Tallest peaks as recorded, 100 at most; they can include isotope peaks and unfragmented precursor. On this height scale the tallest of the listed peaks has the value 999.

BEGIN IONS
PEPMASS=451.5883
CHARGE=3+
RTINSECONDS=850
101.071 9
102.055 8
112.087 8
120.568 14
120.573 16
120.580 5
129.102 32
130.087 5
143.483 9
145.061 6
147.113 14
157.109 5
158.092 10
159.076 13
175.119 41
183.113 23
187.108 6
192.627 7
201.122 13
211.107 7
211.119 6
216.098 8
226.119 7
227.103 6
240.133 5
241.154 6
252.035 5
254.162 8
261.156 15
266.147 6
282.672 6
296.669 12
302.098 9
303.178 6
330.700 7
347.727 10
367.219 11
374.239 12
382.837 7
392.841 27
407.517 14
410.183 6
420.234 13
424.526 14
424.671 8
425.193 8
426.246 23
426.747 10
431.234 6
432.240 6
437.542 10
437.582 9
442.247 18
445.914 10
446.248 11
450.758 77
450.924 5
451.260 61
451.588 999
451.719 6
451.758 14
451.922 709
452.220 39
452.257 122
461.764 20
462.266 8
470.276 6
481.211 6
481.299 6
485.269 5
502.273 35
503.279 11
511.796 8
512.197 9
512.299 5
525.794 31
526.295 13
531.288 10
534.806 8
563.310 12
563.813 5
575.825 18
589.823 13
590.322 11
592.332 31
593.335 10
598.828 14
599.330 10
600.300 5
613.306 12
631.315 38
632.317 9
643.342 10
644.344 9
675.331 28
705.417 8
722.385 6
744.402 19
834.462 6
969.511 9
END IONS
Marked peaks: 175.119 y1+, 303.178 y2+, 431.234 y3+, 502.273 y4+, 631.315 y5+, 744.402 y6+, 969.511 y8+, 563.310 y9++, 192.627 b3++, 481.299 b4+, 241.154 b4++, 426.246 b7++, 461.764 b8++, 525.794 b9++, 589.823 b10++, 157.109 y1-H2O+, 158.092 y1-NH3+, 613.306 y5-H2O+, 211.119 b2-NH3+, 367.219 b3-NH3+, 592.332 b5-NH3+, 296.669 b5-NH3++, 705.417 b6-NH3+, 834.462 b7-NH3+, 445.914 precursor-NH3+++, 451.588 precursor+++, 101.071 imm. Q, 102.055 imm. E, 112.087 imm. R-NH3, 426.747 b7++ isotope, 446.248 precursor-NH3+++ isotope, 451.922 precursor+++ isotope, 452.257 precursor+++ 2nd isotope, 462.266 b8++ isotope, 503.279 y4+ isotope, 526.295 b9++ isotope, 563.813 y9++ isotope, 590.322 b10++ isotope, 593.335 b5-NH3+ isotope, 632.317 y5+ isotope
Hits:
#1 ARRPQIEAQQR, probability 0.99
Mods: none; Error: -0.2 ppm; Explained intensity: 75%; Bonds covered: 9 of 10; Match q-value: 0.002; Source protein: Mitotic chromosome and X-chromosome-associated protein mix-1 (mix-1, Q09591); Location: 698-708; Protein's organism: Caenorhabditis elegans; Measured neutral mass: 1351.743 Da; Residues the ladder does not order: A1-R2

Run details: The origin of the sample is Caenorhabditis elegans. Sample conditions: treatment: BS3 cross-linking; dose: 0.5 mM BS3; extract: in-gel trypsin digest of cross-linked bands. Proteolysis was carried out with trypsin. MS instrument: Orbitrap Ascend.